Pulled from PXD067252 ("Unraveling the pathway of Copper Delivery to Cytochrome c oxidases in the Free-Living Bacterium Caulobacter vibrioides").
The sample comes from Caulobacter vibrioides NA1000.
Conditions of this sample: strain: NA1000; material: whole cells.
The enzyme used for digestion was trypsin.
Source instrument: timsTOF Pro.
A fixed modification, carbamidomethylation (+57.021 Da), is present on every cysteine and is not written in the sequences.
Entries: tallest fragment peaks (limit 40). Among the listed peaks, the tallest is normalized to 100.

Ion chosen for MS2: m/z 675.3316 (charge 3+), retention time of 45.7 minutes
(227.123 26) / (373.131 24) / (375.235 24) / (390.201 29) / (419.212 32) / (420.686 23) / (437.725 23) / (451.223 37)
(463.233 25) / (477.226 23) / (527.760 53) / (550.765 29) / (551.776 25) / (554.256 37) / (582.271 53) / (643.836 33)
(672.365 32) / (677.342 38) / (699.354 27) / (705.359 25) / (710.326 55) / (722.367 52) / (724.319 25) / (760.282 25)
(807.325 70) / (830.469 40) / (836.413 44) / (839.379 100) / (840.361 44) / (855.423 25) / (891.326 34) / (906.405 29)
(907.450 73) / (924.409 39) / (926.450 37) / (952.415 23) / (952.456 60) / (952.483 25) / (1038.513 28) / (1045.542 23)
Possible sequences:
* EPDKEALAAFLEQMEFR - probable, 90%
Monoisotopic mass: 2022.9721 Da | Precursor error: +0.4 ppm | Intensity explained: 36% | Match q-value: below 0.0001 | Observed mass: 2022.973 Da | Stretches of unproven order: E1-A9, E15-R17
Annotated peaks: 390.201: internal FLE | 451.223: y3 | 463.233: b9(2+) | 527.760: b10-H2O(2+) | 582.271: y4 | 710.326: y5 | 836.413: b8-H2O | 839.379: y6 | 907.450: b9-H2O | 952.456: y7